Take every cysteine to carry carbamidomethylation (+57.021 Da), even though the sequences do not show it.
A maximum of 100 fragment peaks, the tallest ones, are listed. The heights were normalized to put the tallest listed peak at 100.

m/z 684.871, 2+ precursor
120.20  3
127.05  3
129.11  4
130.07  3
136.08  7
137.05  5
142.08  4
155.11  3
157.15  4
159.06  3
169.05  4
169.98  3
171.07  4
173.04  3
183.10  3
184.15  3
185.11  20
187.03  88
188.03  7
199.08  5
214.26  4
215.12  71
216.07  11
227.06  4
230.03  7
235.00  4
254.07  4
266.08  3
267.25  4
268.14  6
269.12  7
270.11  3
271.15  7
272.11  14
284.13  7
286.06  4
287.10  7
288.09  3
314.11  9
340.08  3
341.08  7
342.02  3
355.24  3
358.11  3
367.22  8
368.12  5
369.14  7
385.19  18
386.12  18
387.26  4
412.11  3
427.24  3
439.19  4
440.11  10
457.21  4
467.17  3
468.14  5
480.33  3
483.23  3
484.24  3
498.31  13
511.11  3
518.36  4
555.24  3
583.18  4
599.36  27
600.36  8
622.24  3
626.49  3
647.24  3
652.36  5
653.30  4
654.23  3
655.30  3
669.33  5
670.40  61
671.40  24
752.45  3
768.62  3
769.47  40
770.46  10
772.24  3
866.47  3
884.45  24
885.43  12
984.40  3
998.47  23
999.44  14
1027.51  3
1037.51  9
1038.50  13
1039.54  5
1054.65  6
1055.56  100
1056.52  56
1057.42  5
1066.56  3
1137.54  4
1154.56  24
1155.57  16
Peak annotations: 185.11 [y1], 272.11 [y2], 385.19 [y3], 498.31 [y4], 599.36 [y5], 670.40 [y6], 769.47 [y7], 884.45 [y8], 998.47 [y9], 1055.56 [y10], 1154.56 [y11], 215.12 [b2], 314.11 [b3], 984.40 [b10], 367.22 [y3-H2O], 480.33 [y4-H2O], 652.36 [y6-H2O], 866.47 [y8-H2O], 1037.51 [y10-H2O], 1038.50 [y10-NH3], 467.17 [b5-H2O], 468.14 [b5-NH3], 583.18 [b6-NH3], 187.03 [a2], 457.21 [a5], 671.40 [y6 iso1], 770.46 [y7 iso1], 885.43 [y8 iso1], 999.44 [y9 iso1], 1039.54 [y10-NH3 iso1], 1056.52 [y10 iso1], 1155.57 [y11 iso1]
Ranked matches:
#1 DVVGNDVATILSR[Label:13C(6)15N(4)] - high
Calculated mass: 1367.7284 Da; Bonds covered: 11 of 12; Taxon: Homo sapiens; Precursor neutral mass: 1367.727 Da

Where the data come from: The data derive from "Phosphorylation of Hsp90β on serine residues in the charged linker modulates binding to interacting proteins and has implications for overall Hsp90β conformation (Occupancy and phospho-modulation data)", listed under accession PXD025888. The origin of the sample is Homo sapiens. For these measurements the instrument was Orbitrap Fusion. Expect fragment mass errors of up to 0.5 m/z.